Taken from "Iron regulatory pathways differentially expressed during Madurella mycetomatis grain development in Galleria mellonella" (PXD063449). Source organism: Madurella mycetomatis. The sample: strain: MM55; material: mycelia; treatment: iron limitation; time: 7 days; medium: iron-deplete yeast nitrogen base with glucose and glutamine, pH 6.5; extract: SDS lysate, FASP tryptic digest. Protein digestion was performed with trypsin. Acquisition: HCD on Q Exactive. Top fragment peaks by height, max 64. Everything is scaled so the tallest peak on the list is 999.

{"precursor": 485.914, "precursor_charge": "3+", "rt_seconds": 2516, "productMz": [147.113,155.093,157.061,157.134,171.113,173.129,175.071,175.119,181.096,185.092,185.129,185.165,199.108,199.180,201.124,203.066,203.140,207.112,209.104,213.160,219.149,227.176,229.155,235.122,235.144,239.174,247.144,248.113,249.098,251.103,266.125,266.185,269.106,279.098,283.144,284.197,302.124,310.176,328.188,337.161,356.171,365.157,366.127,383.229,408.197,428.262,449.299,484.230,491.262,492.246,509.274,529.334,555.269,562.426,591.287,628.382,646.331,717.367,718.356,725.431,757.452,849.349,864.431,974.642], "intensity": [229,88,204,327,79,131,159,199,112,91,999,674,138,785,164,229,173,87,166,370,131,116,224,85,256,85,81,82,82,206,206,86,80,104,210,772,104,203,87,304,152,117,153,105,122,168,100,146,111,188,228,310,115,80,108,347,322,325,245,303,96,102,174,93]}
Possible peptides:
1. LLSDYFAHQAYK - secure
PTMs: none | Intensity explained: 20% | Backbone bonds with an ion: 7 of 11 | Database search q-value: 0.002 | From protein: glutamate--tRNA ligase (MMYC01_207273, A0A175VZ50) | Position in protein: 142-153 | Order not shown by the fragments: S3-Y5, Q9-A10
What each peak is: y(1) = 147.113 | a(2) = 199.180 | b(2) = 227.176 | y(2) = 310.176 | y(4)-H2O = 491.262 | y(4)-NH3 = 492.246 | y(4) = 509.274 | y(5) = 646.331 | y(6) = 717.367 | y(7) = 864.431